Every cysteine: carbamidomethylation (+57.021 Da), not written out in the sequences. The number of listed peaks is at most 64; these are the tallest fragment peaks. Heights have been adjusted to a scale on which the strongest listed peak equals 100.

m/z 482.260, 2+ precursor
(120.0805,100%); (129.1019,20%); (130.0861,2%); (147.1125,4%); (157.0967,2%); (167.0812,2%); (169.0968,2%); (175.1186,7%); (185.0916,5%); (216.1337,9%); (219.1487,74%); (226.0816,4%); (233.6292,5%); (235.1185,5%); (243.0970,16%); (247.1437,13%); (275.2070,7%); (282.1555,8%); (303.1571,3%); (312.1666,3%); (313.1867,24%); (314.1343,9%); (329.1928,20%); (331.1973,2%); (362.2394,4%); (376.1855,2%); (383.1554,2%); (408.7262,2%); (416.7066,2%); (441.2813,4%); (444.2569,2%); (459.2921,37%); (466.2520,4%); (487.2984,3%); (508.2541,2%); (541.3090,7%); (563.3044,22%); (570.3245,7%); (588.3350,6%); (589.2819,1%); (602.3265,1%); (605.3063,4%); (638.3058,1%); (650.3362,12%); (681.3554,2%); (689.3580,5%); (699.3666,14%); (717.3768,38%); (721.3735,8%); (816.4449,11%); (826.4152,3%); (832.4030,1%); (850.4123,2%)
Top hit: FVEEPSKK
Confidence in the match: near certain
Modified residues: none
Molecular formula: C44H70N10O14
Calculated mass: 962.5073 Da
Share of listed intensity explained: 71%
Cleavages seen: 7 of 7
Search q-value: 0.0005
Specificity: one end was not made by the enzyme
Stretches of unproven order: none
Marked peaks:
ion	m/z
y1	147.1125
y2	275.2070
y3	362.2394
y4	459.2921
y5	588.3350
y6	717.3768
y7	816.4449
y7 2+	408.7262
b2	247.1437
b3	376.1855
y1-H2O	129.1019
y1-NH3	130.0861
y4-H2O	441.2813
y5-H2O	570.3245
y6-H2O	699.3666
a2	219.1487
internal PS-CO	157.0967
internal PS-H2O	167.0812
internal PS	185.0916
internal SK	216.1337
internal PSK	313.1867
internal EPS	314.1343
imm(F)	120.0805

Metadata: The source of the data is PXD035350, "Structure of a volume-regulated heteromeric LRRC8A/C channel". The study's record names Homo sapiens and Mus musculus. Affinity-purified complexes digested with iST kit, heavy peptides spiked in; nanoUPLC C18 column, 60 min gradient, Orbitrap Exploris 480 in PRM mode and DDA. Proteolysis: trypsin. Acquired on Orbitrap Exploris 480.